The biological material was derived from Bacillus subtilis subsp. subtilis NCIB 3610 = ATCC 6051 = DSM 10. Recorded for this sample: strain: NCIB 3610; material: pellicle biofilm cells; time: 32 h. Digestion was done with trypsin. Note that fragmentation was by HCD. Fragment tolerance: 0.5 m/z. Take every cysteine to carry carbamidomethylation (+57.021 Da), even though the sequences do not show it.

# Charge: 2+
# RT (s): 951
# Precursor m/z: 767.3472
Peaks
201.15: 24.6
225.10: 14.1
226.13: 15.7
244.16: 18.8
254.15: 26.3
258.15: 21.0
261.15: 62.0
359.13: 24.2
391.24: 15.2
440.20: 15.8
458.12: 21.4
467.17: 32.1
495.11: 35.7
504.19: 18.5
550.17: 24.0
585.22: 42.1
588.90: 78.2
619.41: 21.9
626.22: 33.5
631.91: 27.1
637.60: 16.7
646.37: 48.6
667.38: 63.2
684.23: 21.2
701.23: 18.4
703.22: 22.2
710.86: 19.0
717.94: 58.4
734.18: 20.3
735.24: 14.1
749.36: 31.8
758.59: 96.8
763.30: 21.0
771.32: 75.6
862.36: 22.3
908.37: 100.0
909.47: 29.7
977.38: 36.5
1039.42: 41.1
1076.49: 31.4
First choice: IEDHMHSVGHSER, 99%
Formula: C62H96N22O22S
Precursor mass error: +0.5 ppm
Backbone bonds with an ion: 9 of 12
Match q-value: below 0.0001
Protein: Valine--tRNA ligase (valS, Q05873)
Protein positions: 339-351
Precursor neutral mass: 1532.680 Da
Residues whose order the peaks leave open: G9-H10, S11-R13
Ion assignments:
b2-H2O	225.10
y3	391.24
a4	467.17
b4	495.11
y5	585.22
y10++	588.90
b5	626.22
y11++	646.37
y6	684.23
y12++	710.86
precursor-H2O++	758.59
b6	763.30
y7	771.32
y8	908.37
y8 isotope	909.47
y9	1039.42